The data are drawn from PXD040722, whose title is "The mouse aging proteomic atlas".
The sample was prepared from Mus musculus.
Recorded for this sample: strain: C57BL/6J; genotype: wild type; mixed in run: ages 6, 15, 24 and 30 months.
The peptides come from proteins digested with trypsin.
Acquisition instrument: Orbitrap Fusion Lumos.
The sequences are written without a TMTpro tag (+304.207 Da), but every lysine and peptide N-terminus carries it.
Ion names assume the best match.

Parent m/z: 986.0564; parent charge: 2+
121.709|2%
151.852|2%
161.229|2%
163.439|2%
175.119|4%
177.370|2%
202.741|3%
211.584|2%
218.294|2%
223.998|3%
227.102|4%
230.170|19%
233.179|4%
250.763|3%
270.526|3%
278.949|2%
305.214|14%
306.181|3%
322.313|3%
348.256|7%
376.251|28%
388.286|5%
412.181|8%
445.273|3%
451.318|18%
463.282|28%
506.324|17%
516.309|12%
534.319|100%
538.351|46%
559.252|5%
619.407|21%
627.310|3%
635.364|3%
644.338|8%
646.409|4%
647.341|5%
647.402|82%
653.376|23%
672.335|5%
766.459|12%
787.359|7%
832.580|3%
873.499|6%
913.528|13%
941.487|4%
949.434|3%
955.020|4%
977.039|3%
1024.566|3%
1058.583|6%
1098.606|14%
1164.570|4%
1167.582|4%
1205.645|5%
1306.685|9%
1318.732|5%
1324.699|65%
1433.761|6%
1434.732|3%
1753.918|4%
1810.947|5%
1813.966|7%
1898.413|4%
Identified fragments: 227.10 int(PE); 305.21 tag ion; 348.26 a(1); 376.25 b(1); 412.18 int(PEGQ); 445.27 b(2)-18; 451.32 y(1); 463.28 b(2); 506.32 a(3); 516.31 b(3)-18; 534.32 b(3); 538.35 y(2); 559.25 int(PEGQF); 619.41 a(4); 635.36 y(3)-18; 647.40 b(4); 653.38 y(3); 672.34 int(PEGQFI); 766.46 y(4); 873.50 b(6); 913.53 y(5); 977.04 parent-18^2; 1024.57 y(6)-17; 1058.58 b(8); 1098.61 y(7); 1205.65 b(9); 1306.69 y(9)-18; 1318.73 b(10); 1324.70 y(9); 1433.76 b(11)
First choice: ASAIPEGQFIDSK [99%]
Chemical formula: C76[13C]14H145N17[15N]4O27; Calculated mass: 1970.0970 Da; Mass error: +0.6 ppm; Backbone bonds with an ion: 10 of 12; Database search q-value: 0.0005; Precursor neutral mass: 1970.098 Da